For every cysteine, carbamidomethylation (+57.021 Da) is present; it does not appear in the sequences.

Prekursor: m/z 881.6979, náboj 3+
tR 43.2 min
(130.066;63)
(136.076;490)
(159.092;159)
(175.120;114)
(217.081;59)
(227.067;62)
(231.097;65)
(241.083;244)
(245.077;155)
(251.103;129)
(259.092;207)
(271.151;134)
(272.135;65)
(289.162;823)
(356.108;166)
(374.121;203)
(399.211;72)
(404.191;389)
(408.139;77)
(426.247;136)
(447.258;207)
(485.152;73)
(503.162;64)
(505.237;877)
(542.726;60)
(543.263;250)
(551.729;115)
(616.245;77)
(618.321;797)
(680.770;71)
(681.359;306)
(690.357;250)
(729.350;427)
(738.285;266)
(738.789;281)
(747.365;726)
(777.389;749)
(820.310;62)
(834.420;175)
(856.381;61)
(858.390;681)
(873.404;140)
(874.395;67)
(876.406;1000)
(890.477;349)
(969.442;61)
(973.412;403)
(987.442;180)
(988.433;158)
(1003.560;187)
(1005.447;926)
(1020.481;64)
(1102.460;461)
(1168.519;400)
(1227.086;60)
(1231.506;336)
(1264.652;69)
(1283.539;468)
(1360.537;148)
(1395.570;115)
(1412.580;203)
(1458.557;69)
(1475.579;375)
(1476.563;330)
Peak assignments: y1 +R = 175.120, y2 +N = 289.162, y3 +D = 404.191, y4 +T = 505.237, y5 +L = 618.321, y6 +E = 747.365, y7 +E = 876.406, y8 +E = 1005.447, y9 +Y = 1168.519, y10 +D = 1283.539, y11 +E = 1412.580, b2 +(+43.01)-AR = 271.151, b3 +Q = 399.211, b5 +GS = 543.263, b5^2 = 272.135, b6 +W = 729.350, b7 +E = 858.390, b8 +D = 973.412, b9 +E = 1102.460, b9^2 = 551.729, b10 +E = 1231.506, b10^2 = 616.245, b11 +E = 1360.537, b11^2 = 680.770, b12 +D = 1475.579, b12^2 = 738.285, y8-18 = 987.442, y8-17 = 988.433, y11-17 = 1395.570, b9-18^2 = 542.726, b12-17 = 1458.557, internal TD = 217.081, internal ED-18 = 227.067, internal EE-28 = 231.097, internal EE-18 = 241.083, internal ED = 245.077, internal EE = 259.092, internal EDE-18 = 356.108, internal EDE = 374.121, internal EDY = 408.139, internal EDEE = 503.162, imm. Y = 136.076, imm. W = 159.092, b12^2 isotope = 738.789
Proposed peptide: (+43.01)-ARQGSWEDEEEDYEEELTDNR
Confidence in the match: 99%
Mods: carbamylation on the N-terminus
Elemental formula: C107H155N31O48
Calculated monoisotopic mass: 2642.0641 Da
Explained intensity: 79%
Species: Homo sapiens
Observed mass: 2642.072 Da
Order not shown by the fragments: A1-R2, G4-S5

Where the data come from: In terms of species, the sample is from Homo sapiens. Acquired with HCD fragmentation.